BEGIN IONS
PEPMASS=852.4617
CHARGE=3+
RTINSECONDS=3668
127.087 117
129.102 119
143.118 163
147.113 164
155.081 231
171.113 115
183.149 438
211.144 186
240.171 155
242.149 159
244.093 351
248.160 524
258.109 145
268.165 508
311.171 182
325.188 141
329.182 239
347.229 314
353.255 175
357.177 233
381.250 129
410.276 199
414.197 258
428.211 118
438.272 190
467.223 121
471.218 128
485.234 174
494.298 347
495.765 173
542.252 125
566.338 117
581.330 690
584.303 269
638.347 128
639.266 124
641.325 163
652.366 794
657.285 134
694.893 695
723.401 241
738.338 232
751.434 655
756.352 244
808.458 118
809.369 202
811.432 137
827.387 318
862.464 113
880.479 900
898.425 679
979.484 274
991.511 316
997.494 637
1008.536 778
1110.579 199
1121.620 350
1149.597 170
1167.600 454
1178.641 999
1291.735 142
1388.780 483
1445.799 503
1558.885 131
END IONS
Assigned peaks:
* 127.09 = int(GP-CO)
* 129.10 = y1-H2O
* 143.12 = int(GL-CO)
* 147.11 = y1
* 155.08 = int(GP)
* 171.11 = int(GL)
* 183.15 = int(PL-CO)
* 211.14 = int(PL)
* 242.15 = int(LQ)
* 244.09 = b3
* 248.16 = y2
* 258.11 = int(QE)
* 268.17 = int(LGP)
* 325.19 = int(GPLG)
* 329.18 = a4
* 347.23 = y3
* 357.18 = b4
* 381.25 = int(LGPL)
* 414.20 = b5
* 428.21 = int(GLQE)
* 467.22 = b6-H2O
* 485.23 = b6
* 494.30 = y4
* 495.77 = y9-H2O++
* 542.25 = b7
* 581.33 = y5
* 638.35 = int(PLGLQE)
* 652.37 = y6
* 657.29 = b8
* 694.89 = y13++
* 723.40 = y14++
* 738.34 = b9-H2O
* 751.43 = y7
* 756.35 = b9
* 827.39 = b10
* 862.46 = y8-H2O
* 880.48 = y8
* 898.43 = b11
* 979.48 = b12-H2O
* 991.51 = y9-NH3
* 997.49 = b12
* 1008.54 = y9
* 1110.58 = b13
* 1121.62 = y10
* 1149.60 = b14-H2O
* 1167.60 = b14
* 1178.64 = y11
* 1291.74 = y12
* 1388.78 = y13
* 1445.80 = y14
* 1558.89 = y15
Interpretation: ADGLGAGDVAAVLGPLGLQEVASFVTK - 0.99
Molecular formula: C114H187N29O37 | Mass error: -0.4 ppm | Share of listed intensity explained: 89% | Backbone bonds with an ion: 24 of 26 | From protein: Thiamine-triphosphatase (THTPA, Q9BU02) | Stretches of unproven order: A1-G3

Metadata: Species of origin: Homo sapiens. Protease for the digest: trypsin. Fragmentation method: HCD.